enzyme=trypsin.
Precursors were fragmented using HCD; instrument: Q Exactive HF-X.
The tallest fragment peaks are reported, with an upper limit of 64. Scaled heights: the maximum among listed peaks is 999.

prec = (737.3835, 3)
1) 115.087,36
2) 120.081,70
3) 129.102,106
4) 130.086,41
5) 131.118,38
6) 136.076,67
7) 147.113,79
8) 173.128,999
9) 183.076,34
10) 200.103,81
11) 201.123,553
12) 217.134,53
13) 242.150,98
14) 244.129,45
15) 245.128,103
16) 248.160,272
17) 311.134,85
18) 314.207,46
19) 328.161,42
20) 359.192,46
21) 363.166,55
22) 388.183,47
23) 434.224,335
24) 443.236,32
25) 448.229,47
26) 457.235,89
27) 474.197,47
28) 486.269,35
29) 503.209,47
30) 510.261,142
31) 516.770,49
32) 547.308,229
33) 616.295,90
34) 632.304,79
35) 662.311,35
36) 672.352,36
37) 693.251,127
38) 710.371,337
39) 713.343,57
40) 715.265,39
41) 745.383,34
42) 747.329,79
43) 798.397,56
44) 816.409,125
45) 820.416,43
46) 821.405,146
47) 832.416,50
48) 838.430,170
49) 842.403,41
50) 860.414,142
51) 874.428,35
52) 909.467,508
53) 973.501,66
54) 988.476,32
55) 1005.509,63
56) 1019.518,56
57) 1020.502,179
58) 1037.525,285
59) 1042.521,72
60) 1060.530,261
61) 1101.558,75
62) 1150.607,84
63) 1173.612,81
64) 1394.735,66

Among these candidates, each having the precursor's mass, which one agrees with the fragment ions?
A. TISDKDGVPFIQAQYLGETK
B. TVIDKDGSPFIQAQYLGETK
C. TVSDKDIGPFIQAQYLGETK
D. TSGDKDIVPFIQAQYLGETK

TVIDKDGSPFIQAQYLGETK, listed as B. Counting the matched b and y ions gives 15 for A, 19 for B, 17 for C and 15 for D.

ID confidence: 0.99
Ion assignments:
y1	147.113
y2	248.160
y4	434.224
y5	547.308
y6	710.371
y7	838.430
y8	909.467
y9	1037.525
y10	1150.607
y12	1394.735
y18 2+	1005.509
b2	201.123
b3	314.207
b6	672.352
b8	816.409
b9 2+	457.235
b10	1060.530
b11	1173.612
b15 2+	832.416
y1-H2O	129.102
y1-NH3	130.086
y3-H2O	359.192
y7-H2O	820.416
y7-NH3	821.405
y9-H2O	1019.518
y9-NH3	1020.502
y9-H2O 2+	510.261
b8-H2O	798.397
b9-H2O 2+	448.229
b10-H2O	1042.521
a2	173.128
int QA	200.103
int PF-CO	217.134
int IQ	242.150
int DK	244.129
int PF	245.128
int QAQ	328.161
int AQY	363.166
int KDGS	388.183
int PFIQ	486.269
immonium F	120.081
immonium Y	136.076